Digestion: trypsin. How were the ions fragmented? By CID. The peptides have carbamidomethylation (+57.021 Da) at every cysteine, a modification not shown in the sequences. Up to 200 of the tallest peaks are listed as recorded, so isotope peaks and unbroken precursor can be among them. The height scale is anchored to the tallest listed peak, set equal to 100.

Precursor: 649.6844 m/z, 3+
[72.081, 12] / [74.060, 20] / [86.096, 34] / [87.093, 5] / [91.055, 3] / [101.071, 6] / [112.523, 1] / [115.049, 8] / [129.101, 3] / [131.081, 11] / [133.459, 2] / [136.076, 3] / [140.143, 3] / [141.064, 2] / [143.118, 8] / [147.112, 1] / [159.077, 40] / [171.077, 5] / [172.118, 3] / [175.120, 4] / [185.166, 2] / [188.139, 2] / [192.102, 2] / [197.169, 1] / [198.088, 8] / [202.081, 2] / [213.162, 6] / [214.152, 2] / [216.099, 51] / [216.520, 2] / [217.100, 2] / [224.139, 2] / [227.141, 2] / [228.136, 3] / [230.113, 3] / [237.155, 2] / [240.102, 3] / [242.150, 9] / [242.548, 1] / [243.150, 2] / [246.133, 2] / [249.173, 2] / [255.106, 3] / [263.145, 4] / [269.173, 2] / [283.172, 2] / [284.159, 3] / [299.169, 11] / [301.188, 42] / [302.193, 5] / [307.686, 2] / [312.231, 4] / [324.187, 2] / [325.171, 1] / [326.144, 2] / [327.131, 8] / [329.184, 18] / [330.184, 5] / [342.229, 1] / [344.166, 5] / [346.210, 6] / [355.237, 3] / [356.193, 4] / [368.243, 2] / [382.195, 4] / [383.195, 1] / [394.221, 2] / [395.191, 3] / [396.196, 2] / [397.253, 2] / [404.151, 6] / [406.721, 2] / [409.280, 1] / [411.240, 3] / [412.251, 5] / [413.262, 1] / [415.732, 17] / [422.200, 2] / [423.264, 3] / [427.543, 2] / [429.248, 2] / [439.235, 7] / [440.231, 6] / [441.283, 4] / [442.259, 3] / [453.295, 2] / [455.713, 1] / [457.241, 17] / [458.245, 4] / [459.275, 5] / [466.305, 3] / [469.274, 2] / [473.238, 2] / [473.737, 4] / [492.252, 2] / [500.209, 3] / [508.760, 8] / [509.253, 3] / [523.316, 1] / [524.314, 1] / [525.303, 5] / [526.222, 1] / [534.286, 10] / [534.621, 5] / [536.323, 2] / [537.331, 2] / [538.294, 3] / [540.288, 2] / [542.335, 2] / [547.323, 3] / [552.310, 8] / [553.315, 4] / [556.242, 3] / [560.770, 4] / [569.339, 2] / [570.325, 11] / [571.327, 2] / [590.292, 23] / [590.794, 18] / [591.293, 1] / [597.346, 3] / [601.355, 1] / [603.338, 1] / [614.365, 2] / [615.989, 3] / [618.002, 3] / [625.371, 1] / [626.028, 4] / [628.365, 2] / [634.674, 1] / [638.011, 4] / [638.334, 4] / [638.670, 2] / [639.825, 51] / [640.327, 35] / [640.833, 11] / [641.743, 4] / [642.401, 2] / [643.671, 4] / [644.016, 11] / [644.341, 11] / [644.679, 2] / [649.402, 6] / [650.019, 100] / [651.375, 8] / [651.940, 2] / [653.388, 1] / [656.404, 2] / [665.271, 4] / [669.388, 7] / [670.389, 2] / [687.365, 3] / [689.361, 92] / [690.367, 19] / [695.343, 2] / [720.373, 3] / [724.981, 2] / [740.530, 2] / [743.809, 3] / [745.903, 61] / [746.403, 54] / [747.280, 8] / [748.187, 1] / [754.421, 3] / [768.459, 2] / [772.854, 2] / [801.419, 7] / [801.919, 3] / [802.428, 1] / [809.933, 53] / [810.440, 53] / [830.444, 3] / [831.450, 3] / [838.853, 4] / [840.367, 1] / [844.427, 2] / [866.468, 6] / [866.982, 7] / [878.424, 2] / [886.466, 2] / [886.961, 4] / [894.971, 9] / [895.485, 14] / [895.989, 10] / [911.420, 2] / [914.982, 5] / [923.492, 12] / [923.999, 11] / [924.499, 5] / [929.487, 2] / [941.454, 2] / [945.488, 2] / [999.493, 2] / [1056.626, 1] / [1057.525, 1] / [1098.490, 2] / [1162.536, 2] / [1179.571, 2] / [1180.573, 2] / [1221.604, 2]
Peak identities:
72.081 → Imm-V
74.060 → a1
86.096 → Imm-L/I
101.071 → Imm-Q
115.049 → internal GG
131.081 → a2
136.076 → Imm-Y
141.064 → b2-H2O
159.077 → b2
175.120 → y1
185.166 → internal LV-CO
198.088 → b3-H2O
213.162 → internal LV
216.099 → b3
217.100 → b3 iso1
228.136 → internal GGL
242.150 → internal LQ
299.169 → internal GLQ
301.188 → a4
302.193 → a4 iso1
307.686 → y5++
312.231 → internal LVV
329.184 → b4
330.184 → b4 iso1
355.237 → internal LQL
356.193 → y6-H2O++
406.721 → y7-H2O++
411.240 → y3-NH3
415.732 → y7++
429.248 → a5
439.235 → b5-H2O
457.241 → b5
458.245 → b5 iso1
473.238 → y8++
508.760 → y9++
552.310 → b6-H2O
553.315 → b6-H2O iso1
570.325 → b6
571.327 → b6 iso1
590.292 → y10++
590.794 → y10++ iso1
591.293 → y10++ iso2
597.346 → y5-NH3
614.365 → y5
639.825 → y11++
640.327 → y11++ iso1
640.833 → y11++ iso2
643.671 → prec-H2O+++
644.016 → prec-NH3+++
651.375 → b7-H2O
669.388 → b7
670.389 → b7 iso1
689.361 → y12++
745.903 → y13++
746.403 → y13++ iso1
768.459 → b8
801.419 → y14-NH3++
801.919 → y14-NH3++ iso1
802.428 → y14-NH3++ iso2
809.933 → y14++
810.440 → y14++ iso1
830.444 → y7
831.450 → y7 iso1
866.468 → y15++
886.466 → y16-NH3++
886.961 → b17++
894.971 → y16++
914.982 → y17-NH3++
923.492 → y17++
923.999 → y17++ iso1
924.499 → y17++ iso2
945.488 → y8
999.493 → y9-NH3
1162.536 → y10-NH3
1179.571 → y10
1180.573 → y10 iso1
Best match: TGGLQLVVYADTDSVRPR (prob. 0.99)
Mods: none | Chemical formula: C84H139N25O28 | Precursor error: +4.7 ppm | Bond coverage: 13 of 17 | Residues whose order the peaks leave open: T12-D13, S14-P17